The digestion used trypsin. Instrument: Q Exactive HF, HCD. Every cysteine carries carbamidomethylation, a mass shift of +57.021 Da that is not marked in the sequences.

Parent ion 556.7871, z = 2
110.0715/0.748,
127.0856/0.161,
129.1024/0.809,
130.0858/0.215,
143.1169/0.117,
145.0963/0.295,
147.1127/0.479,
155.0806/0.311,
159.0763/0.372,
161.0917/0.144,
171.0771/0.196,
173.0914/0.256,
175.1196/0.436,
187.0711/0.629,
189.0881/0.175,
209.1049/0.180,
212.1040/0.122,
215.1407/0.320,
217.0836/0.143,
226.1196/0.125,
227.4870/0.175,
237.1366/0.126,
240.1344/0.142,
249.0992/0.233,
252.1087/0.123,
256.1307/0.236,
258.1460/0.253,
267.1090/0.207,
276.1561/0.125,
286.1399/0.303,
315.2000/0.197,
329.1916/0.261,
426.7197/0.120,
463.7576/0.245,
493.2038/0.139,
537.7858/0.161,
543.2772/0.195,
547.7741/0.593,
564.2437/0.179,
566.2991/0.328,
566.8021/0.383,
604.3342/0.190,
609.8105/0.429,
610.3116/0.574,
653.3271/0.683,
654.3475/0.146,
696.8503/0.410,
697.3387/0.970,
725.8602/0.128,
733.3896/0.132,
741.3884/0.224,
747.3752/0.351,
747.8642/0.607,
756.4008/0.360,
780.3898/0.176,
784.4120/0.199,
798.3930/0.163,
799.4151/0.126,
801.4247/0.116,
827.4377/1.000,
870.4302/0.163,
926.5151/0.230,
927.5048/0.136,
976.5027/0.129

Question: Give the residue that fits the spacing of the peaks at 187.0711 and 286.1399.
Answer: That is a gap of 99.0688, so it matches valine (V) (residue mass 99.0684).

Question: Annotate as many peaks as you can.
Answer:
- 129.1024: y1-H2O
- 130.0858: y1-NH3
- 147.1127: y1
- 159.0763: a2
- 187.0711: b2
- 258.1460: a3
- 286.1399: b3
- 463.7576: y9^2
- 543.2772: y5
- 747.3752: b8-NH3
- 756.4008: y7
- 827.4377: y8

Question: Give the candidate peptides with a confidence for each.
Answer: {"DAVAGRPPSDK": "99%"}